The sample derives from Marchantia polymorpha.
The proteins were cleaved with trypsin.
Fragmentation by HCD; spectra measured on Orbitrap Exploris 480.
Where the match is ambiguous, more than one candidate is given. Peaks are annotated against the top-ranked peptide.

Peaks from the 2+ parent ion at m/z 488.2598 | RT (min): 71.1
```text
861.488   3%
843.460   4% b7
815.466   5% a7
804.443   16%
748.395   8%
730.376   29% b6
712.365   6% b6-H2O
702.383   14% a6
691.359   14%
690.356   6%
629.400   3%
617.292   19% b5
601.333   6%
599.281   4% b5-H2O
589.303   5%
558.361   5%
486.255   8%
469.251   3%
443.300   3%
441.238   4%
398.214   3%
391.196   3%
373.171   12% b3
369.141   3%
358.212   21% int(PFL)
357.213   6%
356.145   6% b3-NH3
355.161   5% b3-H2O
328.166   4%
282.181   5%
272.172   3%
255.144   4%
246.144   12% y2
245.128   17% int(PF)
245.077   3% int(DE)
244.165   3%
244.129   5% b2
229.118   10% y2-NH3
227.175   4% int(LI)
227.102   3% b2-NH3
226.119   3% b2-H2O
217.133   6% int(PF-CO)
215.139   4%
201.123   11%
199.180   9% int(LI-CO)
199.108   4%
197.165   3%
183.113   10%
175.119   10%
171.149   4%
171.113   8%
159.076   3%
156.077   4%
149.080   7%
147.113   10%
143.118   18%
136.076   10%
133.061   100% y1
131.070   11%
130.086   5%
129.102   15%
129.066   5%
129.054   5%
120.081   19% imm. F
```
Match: KDEPFLIN
Estimated probability: 98%
Modifications: none
Formula: C45H70N10O14
Precursor error: -2.3 ppm
Bonds covered: 5 of 7
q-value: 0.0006
Measured neutral mass: 974.505 Da
Peptide ends: one end was not made by the enzyme
Order not shown by the fragments: K1-D2, P4-F5